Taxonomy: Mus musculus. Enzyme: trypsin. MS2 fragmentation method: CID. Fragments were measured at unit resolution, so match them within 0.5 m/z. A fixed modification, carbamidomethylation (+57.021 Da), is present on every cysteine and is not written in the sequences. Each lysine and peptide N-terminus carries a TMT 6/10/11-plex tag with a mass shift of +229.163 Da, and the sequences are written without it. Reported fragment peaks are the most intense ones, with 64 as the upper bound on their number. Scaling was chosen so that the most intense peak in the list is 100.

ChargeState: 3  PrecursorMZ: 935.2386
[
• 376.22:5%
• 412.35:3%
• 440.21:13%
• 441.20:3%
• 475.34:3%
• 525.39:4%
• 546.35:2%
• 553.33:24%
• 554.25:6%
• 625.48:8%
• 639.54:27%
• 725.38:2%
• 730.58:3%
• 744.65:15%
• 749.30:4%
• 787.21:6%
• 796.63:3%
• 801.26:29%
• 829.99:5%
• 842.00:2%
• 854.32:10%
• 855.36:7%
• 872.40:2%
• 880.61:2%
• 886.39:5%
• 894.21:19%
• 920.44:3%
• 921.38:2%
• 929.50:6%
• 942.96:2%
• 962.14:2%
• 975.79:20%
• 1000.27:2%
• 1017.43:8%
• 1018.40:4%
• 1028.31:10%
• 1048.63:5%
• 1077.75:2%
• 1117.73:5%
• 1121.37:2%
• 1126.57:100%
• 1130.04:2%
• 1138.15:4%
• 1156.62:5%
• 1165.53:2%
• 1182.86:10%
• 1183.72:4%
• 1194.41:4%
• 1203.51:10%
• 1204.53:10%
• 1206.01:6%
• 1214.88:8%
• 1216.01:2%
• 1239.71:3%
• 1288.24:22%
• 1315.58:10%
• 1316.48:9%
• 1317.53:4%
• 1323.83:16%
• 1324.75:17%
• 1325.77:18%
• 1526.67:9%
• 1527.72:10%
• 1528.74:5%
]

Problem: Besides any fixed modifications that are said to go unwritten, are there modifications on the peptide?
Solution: Nope.

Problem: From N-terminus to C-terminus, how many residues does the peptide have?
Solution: 20 residues.

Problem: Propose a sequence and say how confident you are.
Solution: PLLPVGNKPLIWYPLNLLER
ID confidence: secure, 99%

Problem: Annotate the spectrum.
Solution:
y17++: 1126.57
b11++: 801.26
b8++: 639.54
b3: 553.33
b13++: 975.79
b12++: 894.21
b10++: 744.65
b2: 440.21
b19++: 1315.58
y7: 854.32
y12 isotope: 1527.72
y9: 1203.51
y15++: 1028.31
y18++: 1182.86
y12: 1526.67
y8: 1017.43
y7 isotope: 855.36
b3 isotope: 554.25
a3: 525.39
b17++: 1194.41
b5: 749.30
y8 isotope: 1018.40
b2 isotope: 441.20
b7: 920.44

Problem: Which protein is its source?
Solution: Translation initiation factor eIF2B subunit gamma (Eif2b3, B1AUN2), residues 26 to 45.

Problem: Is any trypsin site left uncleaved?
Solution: No.

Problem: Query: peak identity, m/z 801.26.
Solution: That peak, m/z 801.26, is b11++: the first 11 residues (PLLPVGNKPLI), charge 2+.

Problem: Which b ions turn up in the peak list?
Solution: b2, b3, b5, b7, b8, b10, b11, b12, b13, b17 and b19.